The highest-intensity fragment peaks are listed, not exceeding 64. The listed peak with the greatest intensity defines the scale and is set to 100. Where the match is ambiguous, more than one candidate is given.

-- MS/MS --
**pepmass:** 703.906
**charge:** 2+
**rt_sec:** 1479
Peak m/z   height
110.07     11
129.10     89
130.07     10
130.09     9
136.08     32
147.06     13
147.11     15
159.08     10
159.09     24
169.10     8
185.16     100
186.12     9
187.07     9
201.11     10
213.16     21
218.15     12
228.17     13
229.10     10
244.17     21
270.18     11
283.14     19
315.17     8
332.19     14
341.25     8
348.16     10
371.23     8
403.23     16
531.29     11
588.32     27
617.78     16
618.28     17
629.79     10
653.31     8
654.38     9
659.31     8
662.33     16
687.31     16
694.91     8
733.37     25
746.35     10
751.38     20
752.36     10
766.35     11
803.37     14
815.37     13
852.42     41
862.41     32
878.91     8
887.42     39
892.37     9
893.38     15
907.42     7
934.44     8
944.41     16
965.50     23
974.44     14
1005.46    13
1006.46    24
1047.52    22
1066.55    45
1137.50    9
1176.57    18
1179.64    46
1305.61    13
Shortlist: {"VKLTLTYPASTGR": "confident"}
Molecular formula: C63H107N17O19
Calculated monoisotopic mass: 1405.7929 Da
Explained intensity: 22%
Bonds covered: 6 of 12
Protein's organism: Cellulophaga lytica
Neutral mass: 1405.797 Da
Residues the ladder does not order: Y7-R13
What each peak is: 136.08: imm Y, 228.17: b2+, 341.25: b3+, 654.38: y12++, 733.37: y7-H2O+, 751.38: y7+, 852.42: y8+, 965.50: y9+, 1066.55: y10+, 1179.64: y11+

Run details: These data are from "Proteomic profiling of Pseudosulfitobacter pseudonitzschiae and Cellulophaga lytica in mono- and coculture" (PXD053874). The study's record names Cellulophaga lytica and Pseudosulfitobacter pseudonitzschiae. The sample: material: cells from agar colonies; medium: RMAR agar (1.2% agar). Digest: trypsin. Fragment spectra were generated by HCD and measured on Orbitrap Exploris 480.